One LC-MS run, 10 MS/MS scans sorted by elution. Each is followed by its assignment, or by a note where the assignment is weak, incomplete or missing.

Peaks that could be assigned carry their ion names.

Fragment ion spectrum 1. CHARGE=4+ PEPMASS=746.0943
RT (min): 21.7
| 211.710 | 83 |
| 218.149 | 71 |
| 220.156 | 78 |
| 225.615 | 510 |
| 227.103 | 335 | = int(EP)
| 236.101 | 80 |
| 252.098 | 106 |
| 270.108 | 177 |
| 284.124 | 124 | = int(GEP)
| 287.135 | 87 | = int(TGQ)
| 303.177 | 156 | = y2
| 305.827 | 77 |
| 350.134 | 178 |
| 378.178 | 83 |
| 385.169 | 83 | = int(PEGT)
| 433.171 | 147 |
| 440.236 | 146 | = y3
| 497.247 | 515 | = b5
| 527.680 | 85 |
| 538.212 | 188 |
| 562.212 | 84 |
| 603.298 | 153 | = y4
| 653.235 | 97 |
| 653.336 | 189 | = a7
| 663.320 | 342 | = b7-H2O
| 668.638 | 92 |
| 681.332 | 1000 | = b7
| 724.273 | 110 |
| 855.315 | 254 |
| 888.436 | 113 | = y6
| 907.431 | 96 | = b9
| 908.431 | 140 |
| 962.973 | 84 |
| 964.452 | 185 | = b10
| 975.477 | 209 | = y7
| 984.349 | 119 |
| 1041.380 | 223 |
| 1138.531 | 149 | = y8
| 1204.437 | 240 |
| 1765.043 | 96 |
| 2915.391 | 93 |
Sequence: RPGGEPSPEGTTGQSYNQYSQR[Deamidated]YHQR, good, 85%; or another sequence or form, speculative, 15%

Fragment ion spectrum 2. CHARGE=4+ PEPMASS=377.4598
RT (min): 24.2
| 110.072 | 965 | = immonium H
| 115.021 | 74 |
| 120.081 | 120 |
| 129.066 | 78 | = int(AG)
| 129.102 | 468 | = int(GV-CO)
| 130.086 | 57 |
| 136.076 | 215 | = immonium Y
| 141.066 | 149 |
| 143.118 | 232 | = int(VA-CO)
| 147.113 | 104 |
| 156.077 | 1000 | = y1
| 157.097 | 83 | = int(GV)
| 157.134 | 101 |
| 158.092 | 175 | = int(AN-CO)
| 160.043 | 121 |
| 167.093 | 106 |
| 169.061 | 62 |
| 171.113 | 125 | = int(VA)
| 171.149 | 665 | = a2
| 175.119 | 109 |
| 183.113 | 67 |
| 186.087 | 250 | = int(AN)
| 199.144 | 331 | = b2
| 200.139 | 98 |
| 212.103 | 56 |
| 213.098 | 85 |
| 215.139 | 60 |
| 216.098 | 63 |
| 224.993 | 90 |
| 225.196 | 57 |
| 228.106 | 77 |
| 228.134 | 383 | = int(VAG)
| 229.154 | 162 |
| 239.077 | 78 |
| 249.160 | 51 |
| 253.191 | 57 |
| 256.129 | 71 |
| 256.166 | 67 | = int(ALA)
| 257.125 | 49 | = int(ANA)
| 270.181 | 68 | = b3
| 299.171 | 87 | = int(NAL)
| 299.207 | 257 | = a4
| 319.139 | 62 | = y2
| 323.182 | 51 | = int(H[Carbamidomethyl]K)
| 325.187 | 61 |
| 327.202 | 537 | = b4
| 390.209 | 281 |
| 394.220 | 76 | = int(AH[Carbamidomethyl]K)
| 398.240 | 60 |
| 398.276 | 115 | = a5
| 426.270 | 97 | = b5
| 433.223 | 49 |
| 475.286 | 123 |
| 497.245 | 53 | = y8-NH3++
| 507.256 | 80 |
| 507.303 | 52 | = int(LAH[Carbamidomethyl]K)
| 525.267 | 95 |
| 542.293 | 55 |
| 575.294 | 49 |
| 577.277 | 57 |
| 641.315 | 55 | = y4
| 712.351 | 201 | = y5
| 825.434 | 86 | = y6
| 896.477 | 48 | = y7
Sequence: VVAGVANALAH[Carbamidomethyl]KYH, tentative, 50%; or VVAGVANALAHK[Carbamidomethyl]YH, speculative, 25%; or another sequence or form, speculative, 25%

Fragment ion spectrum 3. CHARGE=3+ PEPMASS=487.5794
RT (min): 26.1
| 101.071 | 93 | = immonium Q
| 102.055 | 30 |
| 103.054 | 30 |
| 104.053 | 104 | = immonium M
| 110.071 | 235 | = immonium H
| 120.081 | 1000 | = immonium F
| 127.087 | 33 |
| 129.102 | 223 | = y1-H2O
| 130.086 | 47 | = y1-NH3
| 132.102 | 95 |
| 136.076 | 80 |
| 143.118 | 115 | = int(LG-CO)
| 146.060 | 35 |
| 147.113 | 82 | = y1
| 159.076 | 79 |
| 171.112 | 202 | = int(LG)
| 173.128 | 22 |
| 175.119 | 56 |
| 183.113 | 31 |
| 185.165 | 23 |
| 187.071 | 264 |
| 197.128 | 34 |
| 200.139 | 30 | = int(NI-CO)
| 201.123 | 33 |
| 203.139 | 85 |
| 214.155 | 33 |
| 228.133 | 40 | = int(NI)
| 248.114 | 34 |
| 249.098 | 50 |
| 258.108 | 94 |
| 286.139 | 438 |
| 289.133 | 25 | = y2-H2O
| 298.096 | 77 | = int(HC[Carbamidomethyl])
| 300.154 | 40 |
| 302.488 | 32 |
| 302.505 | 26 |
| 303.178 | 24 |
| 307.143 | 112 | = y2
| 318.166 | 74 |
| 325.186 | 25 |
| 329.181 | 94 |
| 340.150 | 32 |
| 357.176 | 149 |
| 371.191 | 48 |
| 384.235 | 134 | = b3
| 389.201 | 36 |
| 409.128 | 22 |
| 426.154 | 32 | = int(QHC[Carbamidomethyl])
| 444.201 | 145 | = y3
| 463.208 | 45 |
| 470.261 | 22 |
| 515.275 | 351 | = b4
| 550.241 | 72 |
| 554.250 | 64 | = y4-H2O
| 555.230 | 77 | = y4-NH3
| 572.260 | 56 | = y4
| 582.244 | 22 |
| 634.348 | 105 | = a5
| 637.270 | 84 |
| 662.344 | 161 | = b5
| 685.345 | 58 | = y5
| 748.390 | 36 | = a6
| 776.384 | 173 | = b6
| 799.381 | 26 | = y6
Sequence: [Carbamidomethyl]-RLGMFNIQHC[Carbamidomethyl]K, fair, 70%; or another sequence or form, speculative, 30%

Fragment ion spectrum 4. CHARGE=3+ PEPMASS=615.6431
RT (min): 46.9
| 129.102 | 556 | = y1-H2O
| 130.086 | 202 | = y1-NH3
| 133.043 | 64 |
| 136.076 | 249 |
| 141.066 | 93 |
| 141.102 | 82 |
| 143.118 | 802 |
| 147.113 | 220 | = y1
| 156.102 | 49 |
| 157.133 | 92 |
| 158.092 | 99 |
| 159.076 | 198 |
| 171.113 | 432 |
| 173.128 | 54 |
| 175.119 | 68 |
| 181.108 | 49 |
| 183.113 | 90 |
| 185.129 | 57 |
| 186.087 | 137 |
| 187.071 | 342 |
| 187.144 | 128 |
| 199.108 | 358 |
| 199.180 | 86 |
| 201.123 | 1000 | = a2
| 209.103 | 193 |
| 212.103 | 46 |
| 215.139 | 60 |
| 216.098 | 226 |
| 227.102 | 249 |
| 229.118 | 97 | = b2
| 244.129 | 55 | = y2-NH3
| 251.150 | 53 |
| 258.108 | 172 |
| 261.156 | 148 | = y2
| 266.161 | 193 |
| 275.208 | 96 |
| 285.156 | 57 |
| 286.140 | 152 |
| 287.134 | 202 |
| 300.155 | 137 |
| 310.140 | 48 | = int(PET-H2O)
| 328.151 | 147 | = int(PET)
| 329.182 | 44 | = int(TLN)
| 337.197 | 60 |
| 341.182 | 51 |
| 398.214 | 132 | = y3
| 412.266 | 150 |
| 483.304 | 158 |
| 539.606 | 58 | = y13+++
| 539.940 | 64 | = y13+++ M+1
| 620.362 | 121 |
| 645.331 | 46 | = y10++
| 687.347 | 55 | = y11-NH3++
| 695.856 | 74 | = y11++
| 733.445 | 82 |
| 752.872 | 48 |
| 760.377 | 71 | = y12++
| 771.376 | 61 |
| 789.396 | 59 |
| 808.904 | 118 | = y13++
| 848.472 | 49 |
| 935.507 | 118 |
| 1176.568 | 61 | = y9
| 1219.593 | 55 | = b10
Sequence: DLPETLNELH[Carbamidomethyl]LDHNK, tentative, 50%; or DLPETLNE[Carbamidomethyl]LHLDHNK, speculative, 10%; or DLPETLNELHLD[Carbamidomethyl]HNK, speculative, 10%; or another sequence or form, speculative, 30%

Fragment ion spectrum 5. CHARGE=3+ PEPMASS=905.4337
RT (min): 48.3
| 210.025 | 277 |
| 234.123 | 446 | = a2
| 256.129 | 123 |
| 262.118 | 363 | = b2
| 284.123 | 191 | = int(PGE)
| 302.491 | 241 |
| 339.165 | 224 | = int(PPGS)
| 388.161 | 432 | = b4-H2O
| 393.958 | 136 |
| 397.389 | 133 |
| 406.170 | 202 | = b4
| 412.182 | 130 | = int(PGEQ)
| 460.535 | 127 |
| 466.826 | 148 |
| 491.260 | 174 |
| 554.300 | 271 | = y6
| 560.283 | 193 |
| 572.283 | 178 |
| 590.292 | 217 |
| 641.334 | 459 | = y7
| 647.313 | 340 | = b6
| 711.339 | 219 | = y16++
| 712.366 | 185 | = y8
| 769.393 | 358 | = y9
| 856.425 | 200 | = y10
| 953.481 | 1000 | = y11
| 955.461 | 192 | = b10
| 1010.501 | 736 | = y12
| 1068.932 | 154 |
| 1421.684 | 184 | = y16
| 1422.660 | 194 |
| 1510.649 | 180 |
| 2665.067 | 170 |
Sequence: [Carbamidomethyl]-GFSGLQGPPGPPGSPGEQGPSGASGPAGPR, tentative, 40%; or another sequence or form, tentative, 60%

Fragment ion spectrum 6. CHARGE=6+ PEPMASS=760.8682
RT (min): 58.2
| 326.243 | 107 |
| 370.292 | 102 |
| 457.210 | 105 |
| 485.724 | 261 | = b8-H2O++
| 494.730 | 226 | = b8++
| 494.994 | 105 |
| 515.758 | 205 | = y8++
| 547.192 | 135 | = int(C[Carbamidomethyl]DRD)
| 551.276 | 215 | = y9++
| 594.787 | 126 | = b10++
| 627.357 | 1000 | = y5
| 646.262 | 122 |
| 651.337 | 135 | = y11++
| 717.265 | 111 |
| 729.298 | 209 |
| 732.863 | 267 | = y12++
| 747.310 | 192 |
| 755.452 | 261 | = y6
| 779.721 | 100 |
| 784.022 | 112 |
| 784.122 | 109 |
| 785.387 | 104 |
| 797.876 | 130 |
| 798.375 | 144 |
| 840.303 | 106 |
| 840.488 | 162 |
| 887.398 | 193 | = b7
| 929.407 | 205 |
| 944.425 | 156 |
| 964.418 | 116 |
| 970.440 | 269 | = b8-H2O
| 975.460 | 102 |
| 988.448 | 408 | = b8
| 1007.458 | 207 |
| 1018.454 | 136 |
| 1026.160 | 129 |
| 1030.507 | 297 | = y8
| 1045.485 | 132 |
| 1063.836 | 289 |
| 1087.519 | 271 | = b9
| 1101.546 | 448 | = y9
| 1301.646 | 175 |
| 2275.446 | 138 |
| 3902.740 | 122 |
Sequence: [Carbamidomethyl]-ALC[Carbamidomethyl]DRDVTVTAIGIGDMFHEKHESENLYSIAC[Carbamidomethyl]DKPQQVR, speculative, 35%; or another sequence or form, fair, 65%

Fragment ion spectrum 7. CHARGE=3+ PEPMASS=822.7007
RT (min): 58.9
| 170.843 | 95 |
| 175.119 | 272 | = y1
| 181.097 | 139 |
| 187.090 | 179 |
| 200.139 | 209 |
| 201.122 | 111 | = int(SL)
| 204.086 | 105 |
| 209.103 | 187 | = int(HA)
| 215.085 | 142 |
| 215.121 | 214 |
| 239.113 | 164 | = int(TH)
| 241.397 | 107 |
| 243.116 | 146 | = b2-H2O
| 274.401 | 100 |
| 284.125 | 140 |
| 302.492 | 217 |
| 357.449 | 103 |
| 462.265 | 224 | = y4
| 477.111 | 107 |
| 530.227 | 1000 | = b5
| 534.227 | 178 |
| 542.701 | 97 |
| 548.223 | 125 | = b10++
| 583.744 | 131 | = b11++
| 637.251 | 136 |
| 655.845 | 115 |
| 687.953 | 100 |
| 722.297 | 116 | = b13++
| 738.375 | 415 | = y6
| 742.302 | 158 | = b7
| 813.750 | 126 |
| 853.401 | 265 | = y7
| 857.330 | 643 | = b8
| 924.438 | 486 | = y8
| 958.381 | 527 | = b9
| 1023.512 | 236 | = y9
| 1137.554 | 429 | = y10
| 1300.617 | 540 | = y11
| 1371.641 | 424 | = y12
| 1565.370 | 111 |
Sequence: M[Oxidation]IATD[Dehydrated]PDDTHAYNVADFESLSR, speculative, 25%; or M[Oxidation]IAT[Dehydrated]DPDDTHAYNVADFESLSR, speculative, 20%; or M[Oxidation]IATDPD[Dehydrated]DTHAYNVADFESLSR, speculative, 10%; or M[Oxidation]IATDPDD[Dehydrated]THAYNVADFESLSR, speculative, 10%; or another sequence or form, speculative, 35%

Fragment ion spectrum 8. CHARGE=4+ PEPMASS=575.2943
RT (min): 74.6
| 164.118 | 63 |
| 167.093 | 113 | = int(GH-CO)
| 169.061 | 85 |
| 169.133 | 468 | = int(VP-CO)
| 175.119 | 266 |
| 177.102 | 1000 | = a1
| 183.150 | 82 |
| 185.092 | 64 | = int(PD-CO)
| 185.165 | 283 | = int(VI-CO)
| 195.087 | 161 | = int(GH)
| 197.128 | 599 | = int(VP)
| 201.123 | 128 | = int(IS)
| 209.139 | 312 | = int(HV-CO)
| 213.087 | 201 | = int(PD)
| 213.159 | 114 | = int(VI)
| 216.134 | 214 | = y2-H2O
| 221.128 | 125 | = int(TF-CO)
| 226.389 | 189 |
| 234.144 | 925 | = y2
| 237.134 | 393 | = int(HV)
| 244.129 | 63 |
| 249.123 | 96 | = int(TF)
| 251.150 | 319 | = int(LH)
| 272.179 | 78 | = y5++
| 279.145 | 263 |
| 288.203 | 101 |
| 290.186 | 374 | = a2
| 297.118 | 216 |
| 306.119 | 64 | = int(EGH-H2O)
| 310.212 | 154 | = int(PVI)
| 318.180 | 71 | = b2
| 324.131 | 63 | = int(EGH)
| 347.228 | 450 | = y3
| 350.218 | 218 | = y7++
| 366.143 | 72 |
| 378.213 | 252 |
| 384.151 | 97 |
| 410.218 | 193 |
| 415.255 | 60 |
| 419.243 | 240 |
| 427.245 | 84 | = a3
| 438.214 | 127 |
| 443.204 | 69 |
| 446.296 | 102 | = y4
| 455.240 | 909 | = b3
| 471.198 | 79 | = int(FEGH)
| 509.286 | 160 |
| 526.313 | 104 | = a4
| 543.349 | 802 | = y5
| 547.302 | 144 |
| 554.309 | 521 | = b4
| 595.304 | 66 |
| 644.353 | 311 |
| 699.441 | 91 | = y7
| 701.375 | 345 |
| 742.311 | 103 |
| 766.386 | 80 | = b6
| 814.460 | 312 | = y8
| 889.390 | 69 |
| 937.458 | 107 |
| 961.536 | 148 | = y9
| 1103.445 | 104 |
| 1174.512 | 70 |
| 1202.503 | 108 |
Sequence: [Carbamidomethyl]-FLHVPDTFEGHFDGVPVISK, fair, 75%; or another sequence or form, speculative, 25%

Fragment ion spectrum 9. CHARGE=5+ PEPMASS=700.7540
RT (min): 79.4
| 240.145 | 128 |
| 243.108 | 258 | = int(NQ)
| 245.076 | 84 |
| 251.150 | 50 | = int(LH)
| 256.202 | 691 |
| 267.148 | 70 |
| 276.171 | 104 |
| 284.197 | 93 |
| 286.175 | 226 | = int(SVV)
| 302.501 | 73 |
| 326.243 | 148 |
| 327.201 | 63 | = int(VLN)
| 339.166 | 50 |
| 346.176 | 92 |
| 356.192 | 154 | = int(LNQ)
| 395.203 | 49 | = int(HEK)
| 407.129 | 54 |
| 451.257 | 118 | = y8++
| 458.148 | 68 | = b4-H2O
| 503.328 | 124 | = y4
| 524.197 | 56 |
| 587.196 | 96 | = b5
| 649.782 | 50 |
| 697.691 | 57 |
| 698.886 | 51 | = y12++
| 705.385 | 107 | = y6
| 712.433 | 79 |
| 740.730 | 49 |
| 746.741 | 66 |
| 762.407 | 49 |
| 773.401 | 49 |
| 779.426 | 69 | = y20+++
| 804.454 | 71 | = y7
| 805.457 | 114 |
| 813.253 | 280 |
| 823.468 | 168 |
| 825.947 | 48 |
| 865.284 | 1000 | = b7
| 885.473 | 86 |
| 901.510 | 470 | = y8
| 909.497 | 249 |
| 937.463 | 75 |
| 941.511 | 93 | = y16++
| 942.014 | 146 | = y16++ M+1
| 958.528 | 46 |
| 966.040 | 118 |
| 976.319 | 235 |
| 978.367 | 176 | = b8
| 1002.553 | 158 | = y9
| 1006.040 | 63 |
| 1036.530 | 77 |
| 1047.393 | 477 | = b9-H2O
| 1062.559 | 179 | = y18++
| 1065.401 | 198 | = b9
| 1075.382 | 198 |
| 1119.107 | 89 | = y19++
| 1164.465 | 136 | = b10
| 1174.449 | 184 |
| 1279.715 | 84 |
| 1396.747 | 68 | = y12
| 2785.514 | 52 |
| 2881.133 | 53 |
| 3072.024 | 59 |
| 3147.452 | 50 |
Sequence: M[Oxidation]PC[Carbamidomethyl]AE[Dehydrated]DYLSVVLNQLC[Carbamidomethyl]VLHEKTPVSDRVTK, speculative, 20%; or M[Oxidation]PC[Carbamidomethyl]AED[Dehydrated]YLSVVLNQLC[Carbamidomethyl]VLHEKTPVSDRVTK, speculative, 15%; or another sequence or form, fair, 65%

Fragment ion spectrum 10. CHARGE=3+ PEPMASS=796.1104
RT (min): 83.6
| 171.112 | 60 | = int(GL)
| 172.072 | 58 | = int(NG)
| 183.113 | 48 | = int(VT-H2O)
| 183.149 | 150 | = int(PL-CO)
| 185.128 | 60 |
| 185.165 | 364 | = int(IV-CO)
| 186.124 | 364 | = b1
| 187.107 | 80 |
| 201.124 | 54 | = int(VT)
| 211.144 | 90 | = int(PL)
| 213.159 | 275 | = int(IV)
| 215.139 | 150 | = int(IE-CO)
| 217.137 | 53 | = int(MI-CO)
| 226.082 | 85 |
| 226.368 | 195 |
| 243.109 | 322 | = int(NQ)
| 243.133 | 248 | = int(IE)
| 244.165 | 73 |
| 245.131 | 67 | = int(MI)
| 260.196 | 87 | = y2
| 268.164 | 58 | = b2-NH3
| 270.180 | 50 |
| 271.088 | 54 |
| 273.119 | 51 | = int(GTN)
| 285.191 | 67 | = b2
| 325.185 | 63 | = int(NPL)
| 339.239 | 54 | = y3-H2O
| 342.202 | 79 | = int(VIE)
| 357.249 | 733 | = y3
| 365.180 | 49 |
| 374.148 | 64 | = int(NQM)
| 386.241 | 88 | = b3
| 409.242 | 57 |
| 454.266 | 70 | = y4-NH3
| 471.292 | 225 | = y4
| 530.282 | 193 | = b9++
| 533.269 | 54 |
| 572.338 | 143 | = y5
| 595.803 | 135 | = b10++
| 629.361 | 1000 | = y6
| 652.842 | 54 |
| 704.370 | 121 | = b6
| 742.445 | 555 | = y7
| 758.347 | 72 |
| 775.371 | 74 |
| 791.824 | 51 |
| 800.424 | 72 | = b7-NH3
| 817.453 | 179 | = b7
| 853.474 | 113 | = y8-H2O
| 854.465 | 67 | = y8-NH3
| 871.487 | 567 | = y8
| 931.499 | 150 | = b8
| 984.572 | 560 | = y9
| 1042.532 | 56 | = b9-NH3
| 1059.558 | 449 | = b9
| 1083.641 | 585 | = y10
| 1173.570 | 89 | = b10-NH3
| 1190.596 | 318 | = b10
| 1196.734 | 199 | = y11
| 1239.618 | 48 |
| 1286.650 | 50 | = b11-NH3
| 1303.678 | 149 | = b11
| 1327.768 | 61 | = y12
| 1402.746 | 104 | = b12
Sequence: [Carbamidomethyl]-KVTFNGLNQMIVIELGTNPLK, fair, 70%; or K[Carbamidomethyl]VTFNGLNQMIVIELGTNPLK, speculative, 20%

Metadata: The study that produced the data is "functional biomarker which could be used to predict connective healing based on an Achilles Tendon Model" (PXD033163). Taxon: Homo sapiens. Protein cleavage by trypsin. The fragments were produced by HCD.